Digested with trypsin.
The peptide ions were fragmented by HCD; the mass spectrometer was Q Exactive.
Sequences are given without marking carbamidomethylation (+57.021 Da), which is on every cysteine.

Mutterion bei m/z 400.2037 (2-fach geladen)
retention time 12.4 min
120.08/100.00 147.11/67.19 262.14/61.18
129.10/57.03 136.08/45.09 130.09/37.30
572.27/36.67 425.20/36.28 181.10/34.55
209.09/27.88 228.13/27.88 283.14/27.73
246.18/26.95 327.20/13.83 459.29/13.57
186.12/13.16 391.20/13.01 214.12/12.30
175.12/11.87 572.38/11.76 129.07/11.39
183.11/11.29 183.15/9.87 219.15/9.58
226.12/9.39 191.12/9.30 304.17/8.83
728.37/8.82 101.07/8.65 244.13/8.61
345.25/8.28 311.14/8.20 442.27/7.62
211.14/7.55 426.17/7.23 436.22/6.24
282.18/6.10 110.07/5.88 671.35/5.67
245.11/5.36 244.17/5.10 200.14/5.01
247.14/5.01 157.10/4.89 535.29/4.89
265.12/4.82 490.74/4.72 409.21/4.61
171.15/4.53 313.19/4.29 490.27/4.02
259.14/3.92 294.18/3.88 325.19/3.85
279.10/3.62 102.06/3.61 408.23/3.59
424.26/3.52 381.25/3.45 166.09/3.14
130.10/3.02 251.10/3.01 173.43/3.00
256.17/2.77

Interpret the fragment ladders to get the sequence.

The 2+ precursor ion, m/z 400.2037, has neutral mass 798.393 Da.

y-ion series, C-terminus onward, starting at 19.018 (water plus a proton):
y1 147.11: +128.09 = K
y2 262.14: +115.03 = D
y3 425.20: +163.06 = Y
y4 572.27: +147.07 = F
y5 671.35: +99.08 = V
y6 728.37: +57.02 = G
From the last y ion to the intact peptide (MH+): 71.03 = A

With a proton (1.007) as the starting point, the b ladder from the N-terminus reads:
b(n) 129.07: +128.06 = perhaps Q, or A + G (order unknown)
b(n) 228.13: +99.06 = V

The match is AGVFYDK (calculated mass 798.391 Da).

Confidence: 99%
Labelled peaks:
ion	m/z
a2	101.07
immonium F	120.08
b2	129.07
y1-H2O	129.10
y1-NH3	130.09
immonium Y	136.08
y1	147.11
internal GV	157.10
a3	200.14
internal VF-CO	219.15
b3	228.13
y2-H2O	244.13
y2-NH3	245.11
internal VF	247.14
internal YD-CO	251.10
y2	262.14
internal YD	279.10
internal FY-CO	283.14
internal GVF	304.17
internal FY	311.14
prec-H2O(2+)	391.20
y3	425.20
internal FYD	426.17
y4	572.27
y5	671.35
y6	728.37